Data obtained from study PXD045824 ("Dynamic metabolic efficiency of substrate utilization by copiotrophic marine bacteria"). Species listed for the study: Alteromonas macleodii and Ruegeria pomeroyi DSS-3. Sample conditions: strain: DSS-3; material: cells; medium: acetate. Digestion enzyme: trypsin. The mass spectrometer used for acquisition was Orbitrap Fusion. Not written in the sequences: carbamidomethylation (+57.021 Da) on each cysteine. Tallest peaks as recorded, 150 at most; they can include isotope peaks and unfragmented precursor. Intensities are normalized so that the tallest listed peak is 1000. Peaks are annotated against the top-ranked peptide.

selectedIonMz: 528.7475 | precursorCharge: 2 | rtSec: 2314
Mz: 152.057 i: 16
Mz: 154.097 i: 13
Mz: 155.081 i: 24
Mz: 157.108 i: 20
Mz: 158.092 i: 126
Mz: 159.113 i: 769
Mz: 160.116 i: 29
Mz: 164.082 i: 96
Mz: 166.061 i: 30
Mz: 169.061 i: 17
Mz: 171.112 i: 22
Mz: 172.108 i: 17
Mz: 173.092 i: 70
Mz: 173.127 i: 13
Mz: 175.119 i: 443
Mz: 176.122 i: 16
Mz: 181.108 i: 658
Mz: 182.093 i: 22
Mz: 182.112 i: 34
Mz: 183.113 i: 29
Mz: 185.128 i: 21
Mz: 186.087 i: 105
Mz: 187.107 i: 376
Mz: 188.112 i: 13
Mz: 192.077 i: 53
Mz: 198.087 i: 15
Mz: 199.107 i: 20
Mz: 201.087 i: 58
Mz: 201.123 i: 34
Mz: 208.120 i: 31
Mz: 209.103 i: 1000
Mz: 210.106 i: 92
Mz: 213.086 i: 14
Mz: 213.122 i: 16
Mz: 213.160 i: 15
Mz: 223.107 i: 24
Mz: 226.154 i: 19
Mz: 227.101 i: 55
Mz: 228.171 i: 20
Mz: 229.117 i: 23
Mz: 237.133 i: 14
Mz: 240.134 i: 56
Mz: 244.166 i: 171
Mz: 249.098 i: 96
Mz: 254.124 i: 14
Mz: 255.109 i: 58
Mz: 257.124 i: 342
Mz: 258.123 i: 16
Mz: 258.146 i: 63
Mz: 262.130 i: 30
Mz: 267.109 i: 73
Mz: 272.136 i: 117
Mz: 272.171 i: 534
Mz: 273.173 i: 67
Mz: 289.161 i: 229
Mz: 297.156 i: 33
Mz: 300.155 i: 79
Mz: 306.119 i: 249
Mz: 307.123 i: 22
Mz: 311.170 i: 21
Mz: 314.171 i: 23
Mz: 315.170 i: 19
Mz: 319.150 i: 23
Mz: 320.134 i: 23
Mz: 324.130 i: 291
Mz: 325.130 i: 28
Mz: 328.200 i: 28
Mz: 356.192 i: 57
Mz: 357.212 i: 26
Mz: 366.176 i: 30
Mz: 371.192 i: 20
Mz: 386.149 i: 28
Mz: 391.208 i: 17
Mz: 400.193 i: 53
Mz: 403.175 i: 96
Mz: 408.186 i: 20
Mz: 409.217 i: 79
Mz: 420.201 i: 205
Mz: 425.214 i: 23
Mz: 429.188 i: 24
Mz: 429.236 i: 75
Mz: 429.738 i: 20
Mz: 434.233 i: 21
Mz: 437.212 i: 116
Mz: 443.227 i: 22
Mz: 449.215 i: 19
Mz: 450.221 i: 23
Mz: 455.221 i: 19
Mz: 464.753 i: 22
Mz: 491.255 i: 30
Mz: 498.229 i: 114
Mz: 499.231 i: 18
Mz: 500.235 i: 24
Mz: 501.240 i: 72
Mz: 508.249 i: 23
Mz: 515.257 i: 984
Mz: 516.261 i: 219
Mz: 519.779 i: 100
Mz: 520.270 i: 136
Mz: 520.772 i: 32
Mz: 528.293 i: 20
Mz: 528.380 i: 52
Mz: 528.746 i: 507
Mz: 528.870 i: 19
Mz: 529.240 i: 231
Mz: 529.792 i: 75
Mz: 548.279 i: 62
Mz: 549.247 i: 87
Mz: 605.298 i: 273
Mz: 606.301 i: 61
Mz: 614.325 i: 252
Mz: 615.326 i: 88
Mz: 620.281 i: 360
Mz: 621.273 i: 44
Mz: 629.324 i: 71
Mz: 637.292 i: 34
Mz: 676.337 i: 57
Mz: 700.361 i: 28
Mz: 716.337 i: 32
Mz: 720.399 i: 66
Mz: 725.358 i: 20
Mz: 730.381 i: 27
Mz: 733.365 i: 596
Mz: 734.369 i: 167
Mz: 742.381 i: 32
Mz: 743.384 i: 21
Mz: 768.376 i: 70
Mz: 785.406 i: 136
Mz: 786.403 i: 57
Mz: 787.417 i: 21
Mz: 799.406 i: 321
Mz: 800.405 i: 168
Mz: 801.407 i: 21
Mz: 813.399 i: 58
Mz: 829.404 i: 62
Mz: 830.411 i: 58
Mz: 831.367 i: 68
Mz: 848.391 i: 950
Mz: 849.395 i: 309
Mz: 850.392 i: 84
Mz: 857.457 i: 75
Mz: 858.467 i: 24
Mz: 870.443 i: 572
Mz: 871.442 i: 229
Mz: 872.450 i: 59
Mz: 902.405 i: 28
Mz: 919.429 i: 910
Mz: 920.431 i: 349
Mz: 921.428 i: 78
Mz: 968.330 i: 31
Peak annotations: 175.119 y1; 289.161 y2; 420.201 y3; 549.247 y4; 620.281 y5; 733.365 y6; 848.391 y7; 919.429 y8; 209.103 b2; 324.130 b3; 437.212 b4; 508.249 b5; 637.292 b6; 319.150 b6^2; 157.108 y1-H2O; 158.092 y1-NH3; 272.136 y2-NH3; 403.175 y3-NH3; 716.337 y6-NH3; 831.367 y7-NH3; 902.405 y8-NH3; 306.119 b3-H2O; 181.108 a2; 409.217 a4; 528.746 parent^2; 173.092 internal-AE-CO; 185.128 internal-IA; 201.087 internal-AE; 201.123 internal-DI-CO; 229.117 internal-DI; 300.155 internal-ADI; 314.171 internal-IAE; 371.192 internal-ADIA; 176.122 y1 iso1; 182.112 a2 iso1; 210.106 b2 iso1; 307.123 b3-H2O iso1; 325.130 b3 iso1; 734.369 y6 iso1; 849.395 y7 iso1; 850.392 y7 iso2; 920.431 y8 iso1; 921.428 y8 iso2
Top hit: HADIAEMNR [firm, 99%]
Modifications: none | Theoretical neutral mass: 1055.4818 Da | Share of listed intensity explained: 49% | Cleavages seen: 8 of 8 | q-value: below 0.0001 | Protein match: Cytochrome P450 family protein (SPO0764, Q5LVD8) | Residues: 55-63 | Species: Ruegeria pomeroyi
Probable second peptide in the scan: SVAGQVPEGGR, charge 2, m/z 528.77; its peaks: 187.107 b2; 258.146 b3; 443.227 b5; 515.257 y5; 614.325 y6; 742.381 y7; 799.406 y8; 870.443 y9